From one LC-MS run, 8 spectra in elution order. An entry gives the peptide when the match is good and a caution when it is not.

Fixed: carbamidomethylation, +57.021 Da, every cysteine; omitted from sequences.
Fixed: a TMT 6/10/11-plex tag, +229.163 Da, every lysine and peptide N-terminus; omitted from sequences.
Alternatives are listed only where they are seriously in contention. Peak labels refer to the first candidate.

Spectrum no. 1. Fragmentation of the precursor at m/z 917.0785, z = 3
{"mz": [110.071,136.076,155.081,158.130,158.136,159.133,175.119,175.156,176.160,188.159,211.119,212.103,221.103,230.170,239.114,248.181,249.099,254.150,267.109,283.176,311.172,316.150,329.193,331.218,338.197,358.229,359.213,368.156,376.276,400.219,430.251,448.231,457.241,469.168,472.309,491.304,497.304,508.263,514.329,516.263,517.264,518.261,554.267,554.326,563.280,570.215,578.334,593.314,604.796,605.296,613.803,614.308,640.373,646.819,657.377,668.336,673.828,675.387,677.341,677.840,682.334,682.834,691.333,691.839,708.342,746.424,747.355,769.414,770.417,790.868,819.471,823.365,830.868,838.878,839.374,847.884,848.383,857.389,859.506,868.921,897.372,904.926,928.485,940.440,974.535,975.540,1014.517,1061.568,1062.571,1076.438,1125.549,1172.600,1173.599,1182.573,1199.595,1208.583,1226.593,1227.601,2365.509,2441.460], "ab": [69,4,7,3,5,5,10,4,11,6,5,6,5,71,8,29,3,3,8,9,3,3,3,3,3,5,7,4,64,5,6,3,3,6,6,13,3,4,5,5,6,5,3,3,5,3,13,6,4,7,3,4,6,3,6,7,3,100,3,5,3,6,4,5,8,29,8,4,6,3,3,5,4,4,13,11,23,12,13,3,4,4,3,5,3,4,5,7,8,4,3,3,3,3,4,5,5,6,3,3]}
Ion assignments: 110.071 H immonium | 230.170 tag ion | 239.114 internal HE-CO | 249.099 internal HE-H2O | 267.109 internal HE | 316.150 internal SDL | 329.193 y4-H2O++ | 338.197 y4++ | 358.229 b1+ | 376.276 y1+ | 469.168 internal HESD | 491.304 y2+ | 497.304 b2-NH3+ | 514.329 b2+ | 554.326 b3-NH3+ | 578.334 y3+ | 640.373 b4-H3PO4+ | 657.377 y4-H2O+ | 675.387 y4+ | 746.424 y5+ | 769.414 b5-H3PO4+ | 859.506 y6+ | 974.535 y7+ | 1014.517 b8-H3PO4+ | 1061.568 y8+ | 1062.571 y8+ 13C | 1172.600 y9-H2O+ | 1173.599 y9-H2O+ 13C
Candidates, best first: {"QRGS(+79.97)ETGSET(+79.97)HESDLAPSDK": "tentative, 60%", "QRGS(+79.97)ETGSETHES(+79.97)DLAPSDK": "speculative, 15%", "QRGSET(+79.97)GSET(+79.97)HESDLAPSDK": "speculative, 5%"}
Neutral mass: 2748.214 Da

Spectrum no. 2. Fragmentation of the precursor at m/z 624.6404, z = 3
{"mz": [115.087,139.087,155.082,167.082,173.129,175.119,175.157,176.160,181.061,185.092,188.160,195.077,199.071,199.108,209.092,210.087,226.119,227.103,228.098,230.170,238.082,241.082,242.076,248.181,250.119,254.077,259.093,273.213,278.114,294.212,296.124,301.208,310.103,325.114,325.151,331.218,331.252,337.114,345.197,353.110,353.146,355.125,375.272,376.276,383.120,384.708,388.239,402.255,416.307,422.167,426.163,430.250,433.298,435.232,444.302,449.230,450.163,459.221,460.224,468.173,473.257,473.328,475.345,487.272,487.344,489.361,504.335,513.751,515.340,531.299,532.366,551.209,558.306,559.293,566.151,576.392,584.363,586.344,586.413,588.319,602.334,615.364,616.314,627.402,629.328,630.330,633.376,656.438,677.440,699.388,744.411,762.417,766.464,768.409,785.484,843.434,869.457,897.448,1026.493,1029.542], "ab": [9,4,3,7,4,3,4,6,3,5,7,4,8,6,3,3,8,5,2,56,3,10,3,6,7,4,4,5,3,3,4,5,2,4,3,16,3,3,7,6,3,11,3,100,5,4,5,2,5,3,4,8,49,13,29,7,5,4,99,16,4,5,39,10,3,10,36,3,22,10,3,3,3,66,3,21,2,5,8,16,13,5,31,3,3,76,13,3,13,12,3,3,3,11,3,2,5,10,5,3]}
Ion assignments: 230.170 tag ion | 345.197 b1+ | 376.276 y1+ | 460.224 b2+ | 475.345 y2+ | 531.299 a3+ | 559.293 b3+ | 566.151 internal PES(+79.97)GD | 576.392 y3+ | 602.334 a4+ | 630.330 b4+ | 677.440 y4+
Candidates, best first: {"DDVAPES(+79.97)GDTTVK": "firm, 99%"}
Mods: phosphorylation on S7 | Neutral mass: 1870.899 Da

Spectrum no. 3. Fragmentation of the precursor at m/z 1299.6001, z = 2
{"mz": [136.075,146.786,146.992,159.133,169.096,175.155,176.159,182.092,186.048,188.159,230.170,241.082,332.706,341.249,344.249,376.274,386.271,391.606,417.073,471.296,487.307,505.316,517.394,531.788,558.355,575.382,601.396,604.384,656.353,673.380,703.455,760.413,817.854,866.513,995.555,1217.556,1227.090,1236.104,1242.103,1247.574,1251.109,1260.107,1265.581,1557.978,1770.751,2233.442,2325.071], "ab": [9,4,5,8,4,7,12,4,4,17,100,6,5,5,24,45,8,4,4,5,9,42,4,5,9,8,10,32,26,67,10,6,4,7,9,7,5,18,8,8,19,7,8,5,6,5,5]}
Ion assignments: 136.075 Y immonium | 230.170 tag ion | 376.274 y1+ | 386.271 b1+ | 487.307 y2-H2O+ | 505.316 y2+ | 558.355 b3+ | 604.384 y3+ | 656.353 b4-NH3+ | 673.380 b4+ | 703.455 y4+ | 760.413 b5+ | 817.854 b13-H3PO4++ | 866.513 y5+ | 995.555 y6+ | 1247.574 b10-H3PO4+
Candidates, best first: {"RTADSS(+79.97)SSEDEEEYVVEK": "tentative, 40%", "RTADSSS(+79.97)SEDEEEYVVEK": "speculative, 30%", "RTADSSSS(+79.97)EDEEEYVVEK": "speculative, 30%"}
Neutral mass: 2597.186 Da

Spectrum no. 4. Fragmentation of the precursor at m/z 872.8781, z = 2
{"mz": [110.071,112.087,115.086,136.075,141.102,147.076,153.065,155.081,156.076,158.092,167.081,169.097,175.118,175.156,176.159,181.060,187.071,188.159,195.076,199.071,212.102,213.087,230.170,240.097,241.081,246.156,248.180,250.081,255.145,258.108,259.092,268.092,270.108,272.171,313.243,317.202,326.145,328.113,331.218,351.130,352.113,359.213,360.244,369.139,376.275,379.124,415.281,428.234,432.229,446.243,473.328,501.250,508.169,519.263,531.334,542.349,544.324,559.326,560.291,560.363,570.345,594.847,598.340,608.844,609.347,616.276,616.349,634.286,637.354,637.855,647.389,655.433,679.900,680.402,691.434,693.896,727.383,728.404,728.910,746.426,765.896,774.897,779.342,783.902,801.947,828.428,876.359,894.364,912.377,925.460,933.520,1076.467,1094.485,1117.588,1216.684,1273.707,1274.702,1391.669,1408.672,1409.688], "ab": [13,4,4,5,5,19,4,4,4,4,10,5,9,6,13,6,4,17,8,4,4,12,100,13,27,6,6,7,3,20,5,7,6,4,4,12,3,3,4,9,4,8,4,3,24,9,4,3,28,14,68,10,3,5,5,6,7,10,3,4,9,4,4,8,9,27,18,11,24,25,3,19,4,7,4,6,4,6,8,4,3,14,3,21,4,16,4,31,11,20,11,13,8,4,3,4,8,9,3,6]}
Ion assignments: 136.075 Y immonium | 230.170 tag ion | 317.202 b1+ | 376.275 y1+ | 432.229 b2+ | 473.328 y2+ | 501.250 b3-H3PO4+ | 542.349 y3-H3PO4+ | 616.276 b4-H3PO4+ | 655.433 y4-H3PO4+ | 779.342 b5-H3PO4+ | 894.364 b6-H3PO4+ | 933.520 y6-H3PO4+
Candidates, best first: {"SDS(+79.97)DYDLS(+79.97)PK": "firm, 98%"}
Mods: phosphorylation on S3 and phosphorylation on S8 | Neutral mass: 1743.742 Da

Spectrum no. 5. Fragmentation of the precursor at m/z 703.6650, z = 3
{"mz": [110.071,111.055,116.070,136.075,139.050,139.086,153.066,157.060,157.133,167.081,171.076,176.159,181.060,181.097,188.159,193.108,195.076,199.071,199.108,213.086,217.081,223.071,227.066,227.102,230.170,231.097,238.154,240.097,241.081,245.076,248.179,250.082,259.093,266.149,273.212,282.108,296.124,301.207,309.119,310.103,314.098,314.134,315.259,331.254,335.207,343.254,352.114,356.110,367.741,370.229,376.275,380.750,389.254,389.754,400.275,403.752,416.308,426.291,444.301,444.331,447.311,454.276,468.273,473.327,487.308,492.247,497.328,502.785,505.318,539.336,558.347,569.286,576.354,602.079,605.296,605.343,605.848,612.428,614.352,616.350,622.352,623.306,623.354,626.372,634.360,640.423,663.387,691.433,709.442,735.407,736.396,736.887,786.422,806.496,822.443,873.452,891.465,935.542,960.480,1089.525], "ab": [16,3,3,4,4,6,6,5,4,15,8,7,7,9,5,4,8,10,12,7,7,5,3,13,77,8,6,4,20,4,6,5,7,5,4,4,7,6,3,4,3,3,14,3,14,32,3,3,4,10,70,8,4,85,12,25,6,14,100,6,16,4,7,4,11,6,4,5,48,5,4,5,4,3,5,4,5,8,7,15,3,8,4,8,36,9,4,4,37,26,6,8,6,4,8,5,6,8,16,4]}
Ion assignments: 230.170 tag ion | 296.124 internal PES-H2O | 314.134 internal PES | 315.259 a1+ | 343.254 b1+ | 376.275 y1+ | 416.308 a2+ | 426.291 b2-H2O+ | 444.301 b2+ | 487.308 y2-H2O+ | 505.318 y2+ | 612.428 a4+ | 616.350 y3-H2O+ | 634.360 y3+ | 640.423 b4+ | 709.442 b5-H3PO4+ | 735.407 y4+ | 806.496 b6-H3PO4+ | 822.443 y5+ | 891.465 y6-H3PO4+ | 935.542 b7-H3PO4+
Candidates, best first: {"LTPVS(+79.97)PESS(+79.97)STEEK": "tentative, 60%", "LTPVS(+79.97)PES(+79.97)SSTEEK": "speculative, 35%"}
Neutral mass: 2107.973 Da

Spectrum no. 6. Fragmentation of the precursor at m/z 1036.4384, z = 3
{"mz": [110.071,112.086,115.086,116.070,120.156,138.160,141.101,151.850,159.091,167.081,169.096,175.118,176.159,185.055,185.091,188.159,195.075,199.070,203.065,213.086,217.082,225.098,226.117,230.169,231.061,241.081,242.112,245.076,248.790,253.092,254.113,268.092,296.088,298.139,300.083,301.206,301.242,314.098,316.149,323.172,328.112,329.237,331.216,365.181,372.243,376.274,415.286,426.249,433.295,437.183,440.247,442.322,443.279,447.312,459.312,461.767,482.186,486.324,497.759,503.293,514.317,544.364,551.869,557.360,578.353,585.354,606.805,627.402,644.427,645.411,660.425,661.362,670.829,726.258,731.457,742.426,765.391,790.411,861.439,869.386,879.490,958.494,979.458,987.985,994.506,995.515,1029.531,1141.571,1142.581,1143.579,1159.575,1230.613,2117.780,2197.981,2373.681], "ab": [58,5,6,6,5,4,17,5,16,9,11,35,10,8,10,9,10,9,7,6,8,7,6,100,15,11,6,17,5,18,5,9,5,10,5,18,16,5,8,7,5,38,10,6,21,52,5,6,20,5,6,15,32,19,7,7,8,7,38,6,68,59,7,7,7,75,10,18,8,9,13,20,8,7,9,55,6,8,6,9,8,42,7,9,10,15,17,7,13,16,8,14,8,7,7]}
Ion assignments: 110.071 H immonium | 112.086 R-NH3 immonium | 175.118 y1+ | 230.169 tag ion | 298.139 internal EAP | 301.242 a1+ | 329.237 b1+ | 440.247 b6++ | 442.322 b2+ | 497.759 b7++ | 503.293 y5+ | 627.402 b4+ | 661.362 y7+ | 742.426 b5+ | 790.411 y8+ | 861.439 y9+ | 879.490 b6+ | 958.494 y10+ | 994.506 b7+ | 1029.531 y11+ | 1141.571 b8+
Candidates, best first: {"VIGQDHDFSES(+79.97)S(+79.97)EEEAPAEASSGALR": "tentative, 40%", "VIGQDHDFS(+79.97)ESS(+79.97)EEEAPAEASSGALR": "speculative, 30%", "VIGQDHDFS(+79.97)ES(+79.97)SEEEAPAEASSGALR": "speculative, 30%"}
Neutral mass: 3106.293 Da

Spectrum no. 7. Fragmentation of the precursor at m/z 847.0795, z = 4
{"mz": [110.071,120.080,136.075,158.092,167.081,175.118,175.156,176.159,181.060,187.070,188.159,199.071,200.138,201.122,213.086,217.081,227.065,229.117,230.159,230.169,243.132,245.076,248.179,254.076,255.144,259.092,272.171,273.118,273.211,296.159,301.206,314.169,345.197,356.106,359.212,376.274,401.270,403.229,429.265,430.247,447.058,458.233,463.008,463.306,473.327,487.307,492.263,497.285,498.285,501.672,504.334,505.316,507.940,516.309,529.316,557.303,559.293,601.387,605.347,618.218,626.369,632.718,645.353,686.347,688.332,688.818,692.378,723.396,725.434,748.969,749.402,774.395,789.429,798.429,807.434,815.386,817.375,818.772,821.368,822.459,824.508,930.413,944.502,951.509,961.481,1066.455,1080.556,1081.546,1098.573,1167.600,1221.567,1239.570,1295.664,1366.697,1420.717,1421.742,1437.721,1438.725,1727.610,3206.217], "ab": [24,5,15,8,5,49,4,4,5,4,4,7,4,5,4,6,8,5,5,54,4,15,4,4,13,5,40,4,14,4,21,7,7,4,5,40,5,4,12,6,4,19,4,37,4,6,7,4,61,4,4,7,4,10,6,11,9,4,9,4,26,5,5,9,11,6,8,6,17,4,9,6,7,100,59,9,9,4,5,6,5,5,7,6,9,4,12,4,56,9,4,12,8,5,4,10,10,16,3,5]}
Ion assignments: 110.071 H immonium | 120.080 F immonium | 136.075 Y immonium | 158.092 y1-NH3+ | 175.118 y1+ | 230.169 tag ion | 255.144 y2-NH3+ | 272.171 y2+ | 345.197 b1+ | 458.233 y4+ | 492.263 b2+ | 557.303 y5+ | 605.347 b3+ | 686.347 y6+ | 688.818 b10++ | 692.378 b4+ | 749.402 b5+ | 815.386 y7+ | 930.413 y8+ | 961.481 b7+ | 1221.567 b9-H2O+ | 1239.570 b9+
Candidates, best first: {"DFLSGPDYDHVTGS(+79.97)DS(+79.97)EDEDEEVGEPR": "tentative, 50%", "DFLSGPDYDHVT(+79.97)GSDS(+79.97)EDEDEEVGEPR": "speculative, 20%", "DFLSGPDYDHVT(+79.97)GS(+79.97)DSEDEDEEVGEPR": "speculative, 20%"}
Neutral mass: 3384.289 Da

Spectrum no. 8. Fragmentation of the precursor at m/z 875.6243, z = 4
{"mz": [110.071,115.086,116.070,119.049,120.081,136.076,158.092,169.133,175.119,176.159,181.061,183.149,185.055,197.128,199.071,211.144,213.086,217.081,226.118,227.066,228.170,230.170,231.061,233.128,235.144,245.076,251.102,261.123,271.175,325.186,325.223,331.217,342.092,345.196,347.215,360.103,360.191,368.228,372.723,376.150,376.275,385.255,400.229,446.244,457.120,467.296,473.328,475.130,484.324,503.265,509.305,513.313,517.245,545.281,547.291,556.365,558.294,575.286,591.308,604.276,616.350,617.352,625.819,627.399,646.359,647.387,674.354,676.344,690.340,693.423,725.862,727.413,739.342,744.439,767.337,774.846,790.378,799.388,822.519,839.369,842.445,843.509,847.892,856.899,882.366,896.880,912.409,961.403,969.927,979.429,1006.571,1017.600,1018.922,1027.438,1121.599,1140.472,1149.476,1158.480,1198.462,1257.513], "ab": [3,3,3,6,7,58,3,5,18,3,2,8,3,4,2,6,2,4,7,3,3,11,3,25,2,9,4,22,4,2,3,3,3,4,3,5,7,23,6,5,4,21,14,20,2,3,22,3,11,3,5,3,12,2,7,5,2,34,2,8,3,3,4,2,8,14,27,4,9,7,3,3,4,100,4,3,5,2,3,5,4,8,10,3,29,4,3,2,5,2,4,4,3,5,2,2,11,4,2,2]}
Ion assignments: 136.076 Y immonium | 158.092 y1-NH3+ | 169.133 internal VP-CO | 175.119 y1+ | 183.149 internal PL-CO | 197.128 internal VP | 211.144 internal PL | 217.081 internal DE-CO | 226.118 internal PAG | 227.066 internal DE-H2O | 230.170 tag ion | 231.061 internal DD | 233.128 internal PY-CO | 245.076 internal DE | 261.123 internal PY | 271.175 y2-NH3+ | 325.186 internal VPAG | 331.217 b1+ | 342.092 internal DED-H2O | 360.103 internal DED | 360.191 internal YVP | 368.228 y3-NH3+ | 372.723 y6++ | 385.255 y3+ | 446.244 b2+ | 467.296 y4-NH3+ | 475.130 internal DEDD | 484.324 y4+ | 547.291 a3+ | 575.286 b3+ | 591.308 b10-H3PO4++ | 625.819 y10++ | 646.359 a4+ | 647.387 y5+ | 674.354 b4+ | 727.413 y6-NH3+ | 744.439 y6+ | 774.846 b13-H3PO4++ | 839.369 b14-H3PO4++ | 842.445 b6+ | 843.509 y7+ | 896.880 b15-H3PO4++ | 961.403 b16-H3PO4++ | 1006.571 y8+ | 1018.922 b17-H3PO4++ | 1027.438 y17++ | 1121.599 y9+ | 1198.462 b20-H3PO4++
Candidates, best first: {"TDEVPAGGS(+79.97)RS(+79.97)EAEDEDDEDYVPYVPLR": "firm, 99%"}
Mods: phosphorylation on S9 and phosphorylation on S11 | Neutral mass: 3498.468 Da

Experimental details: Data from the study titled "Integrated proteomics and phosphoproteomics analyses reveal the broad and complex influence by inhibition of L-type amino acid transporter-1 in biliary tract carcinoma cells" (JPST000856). Sample source (organism): Homo sapiens. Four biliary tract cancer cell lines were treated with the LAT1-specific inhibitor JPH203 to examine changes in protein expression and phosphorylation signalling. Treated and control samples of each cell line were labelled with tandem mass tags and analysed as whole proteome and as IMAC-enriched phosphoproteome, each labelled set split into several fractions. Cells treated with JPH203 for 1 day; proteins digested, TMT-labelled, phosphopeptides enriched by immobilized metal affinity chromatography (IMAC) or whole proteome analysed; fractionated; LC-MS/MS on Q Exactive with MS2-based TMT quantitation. The sample: strain: KKU-100; material: biliary tract cancer cells; extract: IMAC phosphopeptide enrichment. Digestion of the proteins employed trypsin. Data acquired on Q Exactive.